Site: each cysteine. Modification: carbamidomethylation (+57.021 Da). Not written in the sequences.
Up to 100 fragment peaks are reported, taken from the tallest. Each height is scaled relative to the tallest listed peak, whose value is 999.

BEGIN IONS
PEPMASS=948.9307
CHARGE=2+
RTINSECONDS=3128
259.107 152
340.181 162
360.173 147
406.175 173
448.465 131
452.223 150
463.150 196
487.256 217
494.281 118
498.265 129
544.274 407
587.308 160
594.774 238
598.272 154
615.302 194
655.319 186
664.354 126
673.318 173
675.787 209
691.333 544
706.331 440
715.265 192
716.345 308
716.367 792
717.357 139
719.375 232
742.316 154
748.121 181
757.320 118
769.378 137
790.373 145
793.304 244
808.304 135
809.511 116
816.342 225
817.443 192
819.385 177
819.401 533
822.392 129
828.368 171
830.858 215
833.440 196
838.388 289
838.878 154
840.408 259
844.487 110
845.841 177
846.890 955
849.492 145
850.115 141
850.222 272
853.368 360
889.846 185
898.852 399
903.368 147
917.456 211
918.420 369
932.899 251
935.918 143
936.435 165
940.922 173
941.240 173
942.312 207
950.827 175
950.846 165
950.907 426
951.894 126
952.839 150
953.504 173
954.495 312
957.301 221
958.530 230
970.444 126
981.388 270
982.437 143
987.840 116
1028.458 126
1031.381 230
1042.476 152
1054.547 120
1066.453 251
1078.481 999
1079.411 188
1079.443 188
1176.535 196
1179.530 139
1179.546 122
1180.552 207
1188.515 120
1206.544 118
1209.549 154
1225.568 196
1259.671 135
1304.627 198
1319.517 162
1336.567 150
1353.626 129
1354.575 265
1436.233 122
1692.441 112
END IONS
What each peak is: 853.37 (y7), 1078.48 (y9 +PQ), 1206.54 (y10 +Q), 1353.63 (y11 +F), 846.89 (y14^2 +PLE), 544.27 (b5), 691.33 (b6 +F), 819.40 (b7 +Q), 1304.63 (b11), 1188.52 (y10-H2O), 594.77 (y10-H2O^2), 1336.57 (y11-NH3), 838.39 (y14-NH3^2), 487.26 (internal-FPLE)
Best match: GFPLEFQPQPYSDESR
Estimated probability: 75%
Close rivals: none found

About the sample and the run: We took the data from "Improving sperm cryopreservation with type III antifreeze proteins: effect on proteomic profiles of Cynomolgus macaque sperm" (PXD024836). The sample: organism: Macaca fascicularis; material: sperm. Proteins were proteolysed with trypsin. For these measurements the instrument was timsTOF Pro.